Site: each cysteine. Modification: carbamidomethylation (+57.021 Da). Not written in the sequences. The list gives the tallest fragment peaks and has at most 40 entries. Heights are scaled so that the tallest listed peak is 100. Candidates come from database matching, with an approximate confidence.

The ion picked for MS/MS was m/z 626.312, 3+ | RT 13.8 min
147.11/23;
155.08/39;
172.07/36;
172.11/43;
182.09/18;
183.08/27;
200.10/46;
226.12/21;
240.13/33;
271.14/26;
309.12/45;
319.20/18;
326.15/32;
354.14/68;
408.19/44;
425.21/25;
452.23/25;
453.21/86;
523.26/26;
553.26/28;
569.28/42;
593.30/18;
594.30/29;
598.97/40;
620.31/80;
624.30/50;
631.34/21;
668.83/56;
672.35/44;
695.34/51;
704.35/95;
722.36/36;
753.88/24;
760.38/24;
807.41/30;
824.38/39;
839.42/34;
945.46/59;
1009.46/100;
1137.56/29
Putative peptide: QAGNVAAQKGQEAASM[+15.9949]TAK, 0.99
PTMs: oxidation on M16
Bond coverage: 12 of 18
Precursor neutral mass: 1875.914 Da
Order not shown by the fragments: Q1-A2, G3-N4, A7-Q8, G10-Q11, S15-M16, T17-A18
Fragment ions: 147.11 (y1), 319.20 (y3), 553.26 (y5), 624.30 (y6), 695.34 (y7), 824.38 (y8), 1009.46 (y10), 1137.56 (y11), 569.28 (y11^2), 668.83 (y13^2), 704.35 (y14^2), 753.88 (y15^2), 839.42 (y17^2), 200.10 (b2), 631.34 (y7-64), 760.38 (y8-64), 945.46 (y10-64), 672.35 (y14-64^2), 807.41 (y17-64^2), 182.09 (b2-18), 183.08 (b2-17), 354.14 (b4-17), 452.23 (b5-18), 453.21 (b5-17), 523.26 (b6-18), 594.30 (b7-18), 722.36 (b8-18), 172.11 (a2), 620.31 (prec-18^3), 172.07 (int GN), 271.14 (int GNV)

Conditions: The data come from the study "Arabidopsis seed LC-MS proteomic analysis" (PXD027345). Species of origin: Arabidopsis thaliana. Proteolysis was carried out with trypsin. MS2 spectra: HCD, acquired on Q Exactive HF.